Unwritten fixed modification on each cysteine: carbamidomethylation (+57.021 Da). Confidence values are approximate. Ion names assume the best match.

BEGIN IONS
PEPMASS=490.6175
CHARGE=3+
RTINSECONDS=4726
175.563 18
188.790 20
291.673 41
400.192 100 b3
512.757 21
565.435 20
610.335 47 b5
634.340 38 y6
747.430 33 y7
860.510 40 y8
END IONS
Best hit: RDQPIILTSELGK - 90%
Precursor error: +3.9 ppm
Share of listed intensity explained: 69%
Protein match: Interleukin-36 gamma (IL36G, Q9NZH8)
Neutral mass: 1468.831 Da
Residues whose order the peaks leave open: R1-Q3, P4-I5, T8-K13

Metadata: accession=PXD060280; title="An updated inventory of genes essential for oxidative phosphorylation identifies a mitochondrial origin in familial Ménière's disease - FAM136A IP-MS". Species sampled: Homo sapiens. Digestion protease: trypsin. Which instrument and fragmentation? Orbitrap Exploris 480 and HCD.